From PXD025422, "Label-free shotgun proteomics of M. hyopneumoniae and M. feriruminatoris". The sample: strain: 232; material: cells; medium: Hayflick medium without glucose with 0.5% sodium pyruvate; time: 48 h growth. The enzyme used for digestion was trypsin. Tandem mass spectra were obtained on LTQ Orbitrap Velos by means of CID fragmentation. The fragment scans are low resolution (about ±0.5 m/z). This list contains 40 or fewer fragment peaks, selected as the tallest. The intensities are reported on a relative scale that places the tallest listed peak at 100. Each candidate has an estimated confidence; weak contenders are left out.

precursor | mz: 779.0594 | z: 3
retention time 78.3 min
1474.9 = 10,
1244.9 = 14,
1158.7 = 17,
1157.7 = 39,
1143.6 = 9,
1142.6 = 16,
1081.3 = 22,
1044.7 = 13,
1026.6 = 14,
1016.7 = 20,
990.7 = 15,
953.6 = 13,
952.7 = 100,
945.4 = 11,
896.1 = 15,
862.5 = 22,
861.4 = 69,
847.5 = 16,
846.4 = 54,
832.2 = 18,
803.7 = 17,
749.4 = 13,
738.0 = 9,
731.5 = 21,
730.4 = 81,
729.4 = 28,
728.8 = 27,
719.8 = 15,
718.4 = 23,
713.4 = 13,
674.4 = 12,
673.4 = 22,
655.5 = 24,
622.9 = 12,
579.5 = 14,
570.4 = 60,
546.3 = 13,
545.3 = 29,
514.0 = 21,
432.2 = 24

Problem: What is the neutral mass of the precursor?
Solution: 2334.156 Da [(m/z − 1.00728) × 3].

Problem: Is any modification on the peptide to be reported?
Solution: No, none.

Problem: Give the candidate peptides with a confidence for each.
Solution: IPSTVGYQPTLSTEMGQLQER
Match confidence: 99%

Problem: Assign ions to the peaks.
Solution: 432.2: y3, 545.3: y4, 546.3: y4 M+1, 570.4: b11-H2O^2, 579.5: b11^2, 622.9: b12^2, 673.4: y5, 674.4: y5 M+1, 713.4: y6-NH3, 718.4: b7, 730.4: y6, 731.5: y6 M+1, 738.0: b14^2, 803.7: b15^2, 832.2: b16^2, 846.4: b8, 847.5: b8 M+1, 861.4: y7, 862.5: y7 M+1, 896.1: b17^2, 952.7: b18^2, 1016.7: b19^2, 1026.6: b10-H2O, 1081.3: b20^2, 1157.7: b11, 1158.7: b11 M+1, 1474.9: b14